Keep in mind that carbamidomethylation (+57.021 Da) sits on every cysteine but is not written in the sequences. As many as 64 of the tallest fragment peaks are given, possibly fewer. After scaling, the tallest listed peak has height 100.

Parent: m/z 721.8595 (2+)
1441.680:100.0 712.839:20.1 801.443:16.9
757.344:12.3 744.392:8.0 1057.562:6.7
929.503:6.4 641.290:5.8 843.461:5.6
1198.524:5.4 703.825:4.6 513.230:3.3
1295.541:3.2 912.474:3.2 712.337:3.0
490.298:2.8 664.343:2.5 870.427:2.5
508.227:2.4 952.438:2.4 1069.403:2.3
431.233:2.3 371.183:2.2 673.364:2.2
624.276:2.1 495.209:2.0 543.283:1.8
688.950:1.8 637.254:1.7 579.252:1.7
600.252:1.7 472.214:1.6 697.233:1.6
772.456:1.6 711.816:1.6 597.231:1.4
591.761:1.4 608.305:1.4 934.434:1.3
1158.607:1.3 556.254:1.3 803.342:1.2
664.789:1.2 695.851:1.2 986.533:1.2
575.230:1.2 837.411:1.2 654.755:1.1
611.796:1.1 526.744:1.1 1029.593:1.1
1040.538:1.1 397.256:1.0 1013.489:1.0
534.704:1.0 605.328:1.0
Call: DLENQVAELQQR
Match probability: 90%
Elemental formula: C59H99N19O23
Theoretical neutral mass: 1441.7161 Da
Intensity explained: 16%
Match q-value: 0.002
Taxon: Periconia digitata
Observed mass: 1441.704 Da
Order taken from the database: L2-E3, N4-Q5, E8-L9, Q10-R12
Fragment annotation: y3 (431.233) | y9++ (543.283) | b5 (600.252) | y11++ (664.343) | y5 (673.364) | parent-H2O++ (712.839) | y6 (744.392) | y7 (843.461)
Probable second peptide in the scan: DPATQQPVDFPVK (2+), giving y4 (490.298) | y7 (801.443) | y8 (929.503) | y9 (1057.562) | y10 (1158.607)

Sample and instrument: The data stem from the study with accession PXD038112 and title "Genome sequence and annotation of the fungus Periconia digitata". organism=Periconia digitata. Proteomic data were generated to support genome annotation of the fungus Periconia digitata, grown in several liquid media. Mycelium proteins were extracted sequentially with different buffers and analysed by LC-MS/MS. Conditions of this sample: strain: Y3 (CNCM I-4278); material: mycelium. Protease used: trypsin. Acquisition instrument: timsTOF Pro.